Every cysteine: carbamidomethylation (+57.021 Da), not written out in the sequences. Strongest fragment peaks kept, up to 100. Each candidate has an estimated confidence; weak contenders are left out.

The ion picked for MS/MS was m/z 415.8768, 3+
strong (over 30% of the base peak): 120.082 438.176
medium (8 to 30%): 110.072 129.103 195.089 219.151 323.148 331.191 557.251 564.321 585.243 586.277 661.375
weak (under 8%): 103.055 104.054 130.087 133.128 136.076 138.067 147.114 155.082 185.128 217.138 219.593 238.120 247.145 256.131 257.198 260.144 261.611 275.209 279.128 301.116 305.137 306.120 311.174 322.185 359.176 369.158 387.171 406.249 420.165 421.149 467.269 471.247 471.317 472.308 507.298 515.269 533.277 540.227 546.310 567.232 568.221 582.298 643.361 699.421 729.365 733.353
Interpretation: HGQDFPGTMKK 0.99
Mods: none | Theoretical neutral mass: 1244.5972 Da | Source protein: Proto-oncogene vav (VAV1, P15498) | Species: Homo sapiens
Fragment ions: 120.082 (Imm-F); 438.176 (b4+); 129.103 (y1-H2O+); 661.375 (y6+); 110.072 (Imm-H); 585.243 (b5+); 564.321 (y5+); 331.191 (y6++); 195.089 (b2+); 557.251 (a5+); 323.148 (b3+); 256.131 (internal PGT); 322.185 (y6-H2O++); 147.114 (y1+); 515.269 (internal PGTMK); 260.144 (internal MK); 275.209 (y2+); 643.361 (y6-H2O+); 305.137 (b3-H2O+); 130.087 (y1-NH3+); 546.310 (y5-H2O+); 406.249 (y3+); 507.298 (y4+); 155.082 (internal PG); 104.054 (Imm-M); 387.171 (internal PGTM); 238.120 (internal PGT-H2O); 306.120 (b3-NH3+); 420.165 (b4-H2O+); 421.149 (b4-NH3+); 219.593 (b4++); 568.221 (b5-NH3+); 301.116 (internal GQD); 567.232 (b5-H2O+); 257.198 (y2-H2O+)

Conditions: Material from Homo sapiens was analysed. Conditions of this sample: extract: whole proteome; method: triplex SILAC (light/medium/heavy), basic reversed-phase fractionation, Q Exactive; silac mix: light DMSO, medium lenalidomide 1 uM, heavy lenalidomide 10 uM; fraction: 17. Protein digestion was performed with trypsin. MS2 fragmentation method: HCD.